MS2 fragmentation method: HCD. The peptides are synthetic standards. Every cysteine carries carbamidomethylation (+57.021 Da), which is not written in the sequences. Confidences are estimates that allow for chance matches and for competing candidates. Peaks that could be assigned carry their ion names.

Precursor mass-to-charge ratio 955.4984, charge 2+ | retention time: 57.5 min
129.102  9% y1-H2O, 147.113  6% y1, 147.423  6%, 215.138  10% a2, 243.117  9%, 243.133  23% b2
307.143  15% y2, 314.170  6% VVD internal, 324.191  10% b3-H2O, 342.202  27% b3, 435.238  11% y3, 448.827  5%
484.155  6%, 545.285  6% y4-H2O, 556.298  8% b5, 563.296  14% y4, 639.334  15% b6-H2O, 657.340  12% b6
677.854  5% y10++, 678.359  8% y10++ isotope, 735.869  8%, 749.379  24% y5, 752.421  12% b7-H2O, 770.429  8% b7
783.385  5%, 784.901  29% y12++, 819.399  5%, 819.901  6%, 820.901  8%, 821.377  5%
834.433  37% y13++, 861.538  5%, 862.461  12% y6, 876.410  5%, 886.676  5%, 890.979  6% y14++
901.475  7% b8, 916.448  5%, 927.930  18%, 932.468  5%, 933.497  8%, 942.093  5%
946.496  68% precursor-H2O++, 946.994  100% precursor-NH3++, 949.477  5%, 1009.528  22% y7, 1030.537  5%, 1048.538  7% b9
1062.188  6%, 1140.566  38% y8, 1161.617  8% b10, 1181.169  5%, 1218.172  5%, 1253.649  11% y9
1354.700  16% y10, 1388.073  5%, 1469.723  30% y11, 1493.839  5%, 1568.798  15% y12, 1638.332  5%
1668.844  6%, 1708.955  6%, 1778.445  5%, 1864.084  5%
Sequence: EIVVDTIMFLWQKCK 99%
Modified residues: only the fixed ones
Theoretical neutral mass: 1908.9842 Da
Share of listed intensity explained: 78%
Precursor neutral mass: 1908.982 Da